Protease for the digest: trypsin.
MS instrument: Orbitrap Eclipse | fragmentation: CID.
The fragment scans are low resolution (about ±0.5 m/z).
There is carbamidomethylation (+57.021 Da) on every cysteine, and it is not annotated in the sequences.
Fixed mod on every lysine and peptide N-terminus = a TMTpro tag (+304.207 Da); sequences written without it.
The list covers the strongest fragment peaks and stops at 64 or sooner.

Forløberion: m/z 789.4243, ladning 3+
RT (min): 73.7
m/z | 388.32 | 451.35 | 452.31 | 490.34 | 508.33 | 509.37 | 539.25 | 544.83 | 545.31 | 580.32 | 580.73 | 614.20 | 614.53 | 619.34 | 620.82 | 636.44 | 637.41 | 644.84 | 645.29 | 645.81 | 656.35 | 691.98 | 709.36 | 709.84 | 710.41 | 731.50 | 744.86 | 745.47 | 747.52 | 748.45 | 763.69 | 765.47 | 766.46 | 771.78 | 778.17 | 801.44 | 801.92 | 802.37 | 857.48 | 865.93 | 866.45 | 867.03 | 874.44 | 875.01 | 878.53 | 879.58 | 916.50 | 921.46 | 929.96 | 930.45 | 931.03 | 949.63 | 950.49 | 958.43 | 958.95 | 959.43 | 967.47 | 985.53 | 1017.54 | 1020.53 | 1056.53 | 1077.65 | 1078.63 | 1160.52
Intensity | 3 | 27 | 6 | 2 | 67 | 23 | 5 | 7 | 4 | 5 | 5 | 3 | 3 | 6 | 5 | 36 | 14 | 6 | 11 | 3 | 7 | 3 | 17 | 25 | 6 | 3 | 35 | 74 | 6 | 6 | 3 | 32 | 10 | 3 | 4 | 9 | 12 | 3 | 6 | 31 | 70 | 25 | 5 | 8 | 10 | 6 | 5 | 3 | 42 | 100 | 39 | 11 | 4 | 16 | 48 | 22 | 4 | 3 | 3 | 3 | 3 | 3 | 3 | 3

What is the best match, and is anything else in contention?
HSFAAAQAAEEALEQGK [secure, 99%]

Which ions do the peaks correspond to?
m/z 930.45: b15++
m/z 508.33: y2
m/z 958.95: b16++
m/z 636.44: y3
m/z 744.86: b12++
m/z 765.47: y4
m/z 865.93: b14++
m/z 451.35: y1
m/z 709.84: b11++
m/z 637.41: y3 M+1
m/z 645.29: b10++
m/z 949.63: y6
m/z 766.46: y4 M+1
m/z 878.53: y5
m/z 801.44: b13++ or y13-H2O++
m/z 544.83: b8++
m/z 879.58: y5 M+1
m/z 452.31: y1 M+1
m/z 580.32: b9++
m/z 950.49: y6 M+1
m/z 1078.63: y7
m/z 1017.54: b7
m/z 490.34: y2-H2O

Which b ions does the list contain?
b7, b8, b9, b10, b11, b12, b14, b15 and b16.

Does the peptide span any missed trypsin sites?
No site was missed.

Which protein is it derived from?
Protein-disulfide isomerase (KY5_1329, A0A291Q4B7), residues 55 to 71.

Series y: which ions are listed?
y1, y2, y3, y4, y5, y6 and y7.